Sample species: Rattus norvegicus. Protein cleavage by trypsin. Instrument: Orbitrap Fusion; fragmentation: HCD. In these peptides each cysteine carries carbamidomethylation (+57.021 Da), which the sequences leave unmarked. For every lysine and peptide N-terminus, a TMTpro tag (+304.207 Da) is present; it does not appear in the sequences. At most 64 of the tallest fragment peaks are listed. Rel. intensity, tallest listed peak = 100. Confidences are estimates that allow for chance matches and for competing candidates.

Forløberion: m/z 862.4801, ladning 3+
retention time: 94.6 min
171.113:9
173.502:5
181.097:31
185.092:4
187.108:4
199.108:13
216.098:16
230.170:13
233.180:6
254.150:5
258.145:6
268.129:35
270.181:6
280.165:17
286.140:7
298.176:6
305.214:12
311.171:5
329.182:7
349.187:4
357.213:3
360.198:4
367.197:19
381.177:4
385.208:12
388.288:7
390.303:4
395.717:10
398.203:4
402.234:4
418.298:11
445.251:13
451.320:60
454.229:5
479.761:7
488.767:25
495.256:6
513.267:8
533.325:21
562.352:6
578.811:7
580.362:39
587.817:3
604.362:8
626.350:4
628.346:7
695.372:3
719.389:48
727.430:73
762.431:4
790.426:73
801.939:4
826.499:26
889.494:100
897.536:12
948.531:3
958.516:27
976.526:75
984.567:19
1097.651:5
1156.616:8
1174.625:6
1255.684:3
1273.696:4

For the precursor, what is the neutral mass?
In daltons, 2584.418, from (m/z − 1.00728) × 3.

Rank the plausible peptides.
LDADAVSPTVSQLSAVFEK
Assignment confidence: 0.99

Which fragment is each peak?
451.320 y1, 580.362 y2, 727.430 y3, 826.499 y4, 897.536 y5, 984.567 y6, 1097.651 y7, 418.298 b1, 533.325 b2, 604.362 b3, 719.389 b4, 790.426 b5, 889.494 b6, 976.526 b7, 1174.625 b9, 1273.696 b10, 562.352 y2-18, 958.516 b7-18, 1156.616 b9-18, 1255.684 b10-18, 390.303 a1, 762.431 a5, 948.531 a7, 171.113 int. AV, 181.097 int. PT-18, 185.092 int. SP, 187.108 int. VS, 199.108 int. PT, 216.098 int. SQ, 258.145 int. AVS, 280.165 int. PTV-18, 286.140 int. DAV, 298.176 int. PTV, 311.171 int. SQL-18, 329.182 int. SQL, 385.208 int. VSPT, 513.267 int. PTVSQ, 626.350 int. PTVSQL, 305.214 tag ion

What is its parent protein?
Neurabin-2 (Ppp1r9b, O35274), residues 199 to 217 (shared; other genes: 1).

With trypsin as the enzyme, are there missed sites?
No missed cleavages.